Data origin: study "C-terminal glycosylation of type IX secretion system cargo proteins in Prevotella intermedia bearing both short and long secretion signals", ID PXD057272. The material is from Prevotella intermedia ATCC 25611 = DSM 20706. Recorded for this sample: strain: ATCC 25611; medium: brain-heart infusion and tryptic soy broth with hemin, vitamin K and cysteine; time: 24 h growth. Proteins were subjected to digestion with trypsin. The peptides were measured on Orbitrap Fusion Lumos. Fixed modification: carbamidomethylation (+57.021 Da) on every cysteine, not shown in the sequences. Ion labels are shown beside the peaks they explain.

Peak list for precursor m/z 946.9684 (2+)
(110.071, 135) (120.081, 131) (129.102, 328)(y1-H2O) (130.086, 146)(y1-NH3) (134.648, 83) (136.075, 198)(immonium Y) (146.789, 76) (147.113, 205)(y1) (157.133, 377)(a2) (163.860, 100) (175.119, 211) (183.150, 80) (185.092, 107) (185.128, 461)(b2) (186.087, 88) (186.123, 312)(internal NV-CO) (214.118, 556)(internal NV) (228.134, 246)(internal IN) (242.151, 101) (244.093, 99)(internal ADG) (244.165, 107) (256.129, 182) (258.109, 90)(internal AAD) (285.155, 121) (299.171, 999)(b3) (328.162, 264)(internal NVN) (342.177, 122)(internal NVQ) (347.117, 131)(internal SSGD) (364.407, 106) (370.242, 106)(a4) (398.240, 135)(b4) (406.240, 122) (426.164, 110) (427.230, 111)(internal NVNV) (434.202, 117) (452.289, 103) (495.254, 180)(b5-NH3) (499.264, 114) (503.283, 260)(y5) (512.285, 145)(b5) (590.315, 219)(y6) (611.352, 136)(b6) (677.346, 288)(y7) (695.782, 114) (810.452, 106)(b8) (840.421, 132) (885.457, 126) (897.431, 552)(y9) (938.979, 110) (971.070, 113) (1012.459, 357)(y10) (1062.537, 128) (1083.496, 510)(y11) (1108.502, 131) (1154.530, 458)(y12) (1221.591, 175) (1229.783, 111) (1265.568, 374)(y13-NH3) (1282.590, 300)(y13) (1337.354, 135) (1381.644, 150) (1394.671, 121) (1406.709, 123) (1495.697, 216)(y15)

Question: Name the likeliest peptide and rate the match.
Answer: AINVNVQAADGYSSGDAIK, firm

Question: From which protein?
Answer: Hydrophobe/amphiphile efflux-1 family RND transporter (CTM46_04675, A0A2D3LJT1), residues 842 to 860 (shared; other genes: 9).

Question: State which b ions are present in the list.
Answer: b2, b3, b4, b5, b6 and b8.

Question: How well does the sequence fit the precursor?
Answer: The calculated value is m/z 946.9711, and the resulting error is -2.8 ppm.

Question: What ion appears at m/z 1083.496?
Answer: mz=1083.496; ion=y11; description=the last 11 residues (ADGYSSGDAIK), charge 1+